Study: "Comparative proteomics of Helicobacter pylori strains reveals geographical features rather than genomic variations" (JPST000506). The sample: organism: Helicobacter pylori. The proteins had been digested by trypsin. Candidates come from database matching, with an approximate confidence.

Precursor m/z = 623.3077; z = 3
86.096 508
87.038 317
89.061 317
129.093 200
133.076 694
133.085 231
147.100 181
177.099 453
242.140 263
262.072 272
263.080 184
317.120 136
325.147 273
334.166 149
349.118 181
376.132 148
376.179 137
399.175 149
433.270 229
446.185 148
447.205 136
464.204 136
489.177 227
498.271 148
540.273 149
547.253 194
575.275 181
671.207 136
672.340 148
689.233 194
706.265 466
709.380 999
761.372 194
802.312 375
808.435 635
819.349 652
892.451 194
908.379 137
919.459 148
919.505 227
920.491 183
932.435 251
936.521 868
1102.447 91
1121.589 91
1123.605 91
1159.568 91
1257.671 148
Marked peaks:
709.38 y6
936.52 y8
819.35 b7
86.10 imm L/I
706.27 b6
802.31 b7-NH3
932.44 b8
919.51 y8-NH3
689.23 b6-NH3
349.12 b3
1159.57 b10
Match: M(ox)NSIEDIIQVYNSVVK
Match probability: 90%
Modifications: oxidation on M1 | Chemical formula: C81H134N20O28S | Calculated monoisotopic mass: 1866.9397 Da | From protein: Restriction endonuclease (BIZ48_00965, A0A1Q9JBA2) | Precursor neutral mass: 1866.901 Da